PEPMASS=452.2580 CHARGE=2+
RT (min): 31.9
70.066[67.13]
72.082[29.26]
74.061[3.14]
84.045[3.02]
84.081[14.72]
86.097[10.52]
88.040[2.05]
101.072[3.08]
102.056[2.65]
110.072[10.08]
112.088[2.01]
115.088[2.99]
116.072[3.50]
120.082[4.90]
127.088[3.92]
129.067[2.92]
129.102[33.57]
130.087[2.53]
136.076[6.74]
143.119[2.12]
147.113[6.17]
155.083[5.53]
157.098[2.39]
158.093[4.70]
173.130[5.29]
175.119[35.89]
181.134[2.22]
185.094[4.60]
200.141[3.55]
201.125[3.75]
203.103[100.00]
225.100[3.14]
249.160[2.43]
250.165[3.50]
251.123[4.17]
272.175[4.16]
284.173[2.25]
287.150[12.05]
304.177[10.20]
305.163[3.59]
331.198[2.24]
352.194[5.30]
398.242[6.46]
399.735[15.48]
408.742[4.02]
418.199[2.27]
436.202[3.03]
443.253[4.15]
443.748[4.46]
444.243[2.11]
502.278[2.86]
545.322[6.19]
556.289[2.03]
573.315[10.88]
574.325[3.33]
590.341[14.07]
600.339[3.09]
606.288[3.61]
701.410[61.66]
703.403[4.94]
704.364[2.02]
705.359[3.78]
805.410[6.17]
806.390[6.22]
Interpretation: FRPTAKPS, probability 95%
PTMs: none; Calculated mass: 902.4974 Da; Precursor mass error: +4.5 ppm; Cleavages seen: 5 of 7; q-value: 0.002; Source protein: Probable ATP-dependent RNA helicase DDX56 (DDX56, Q9NY93); Location: 540-547; Protein's organism: Homo sapiens; Order not fixed by the main ion series: F1-R2, P3-T4
Assigned peaks: 70.07 [imm. P]; 74.06 [imm. T]; 84.08 [imm. K-NH3]; 88.04 [y1-H2O]; 112.09 [imm. R-NH3]; 120.08 [imm. F]; 185.09 [y2-H2O]; 200.14 [AK internal]; 203.10 [y2]; 287.15 [b2-NH3]; 304.18 [b2]; 331.20 [y3]; 398.24 [PTAK internal]; 399.74 [b7 2+]; 443.25 [precursor-H2O 2+]; 443.75 [precursor-NH3 2+]; 502.28 [b4]; 545.32 [a5]; 556.29 [b5-NH3]; 573.32 [b5]; 600.34 [y6]; 701.41 [b6]

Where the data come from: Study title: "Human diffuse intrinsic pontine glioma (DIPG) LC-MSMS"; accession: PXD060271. Organism(s): Homo sapiens. Digestion: trypsin. Mass spectrometer Q Exactive HF, fragmentation HCD.